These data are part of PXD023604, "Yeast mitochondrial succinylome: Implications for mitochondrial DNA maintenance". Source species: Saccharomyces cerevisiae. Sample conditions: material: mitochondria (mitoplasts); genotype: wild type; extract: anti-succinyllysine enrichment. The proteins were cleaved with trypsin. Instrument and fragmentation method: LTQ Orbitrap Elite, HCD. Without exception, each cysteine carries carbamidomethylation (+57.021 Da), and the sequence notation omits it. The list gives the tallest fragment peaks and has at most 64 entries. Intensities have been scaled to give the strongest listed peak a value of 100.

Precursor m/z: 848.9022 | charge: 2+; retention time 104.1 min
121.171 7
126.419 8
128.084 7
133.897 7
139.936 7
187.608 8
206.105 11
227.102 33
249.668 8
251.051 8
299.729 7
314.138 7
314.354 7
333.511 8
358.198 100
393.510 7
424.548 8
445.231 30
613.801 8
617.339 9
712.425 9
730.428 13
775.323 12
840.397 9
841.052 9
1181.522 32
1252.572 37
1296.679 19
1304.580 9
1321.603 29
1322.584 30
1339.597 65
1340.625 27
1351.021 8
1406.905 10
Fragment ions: 358.198 = y3; 445.231 = y4; 1296.679 = y12; 1181.522 = b11; 1252.572 = b12; 1339.597 = b13; 1321.603 = b13-H2O; 1322.584 = b13-NH3; 840.397 = parent-NH3++; 227.102 = internal PE
Ranking:
1. NDGNPQTHAFVASPEL 85%
Chemical formula: C73H109N21O26; Precursor mass error: +2.7 ppm; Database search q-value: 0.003; Protein: Aconitate hydratase, mitochondrial (ACO1, P19414); Location: 477-492; Organism: Saccharomyces cerevisiae; Observed mass: 1695.790 Da; Specificity: one end was not made by the enzyme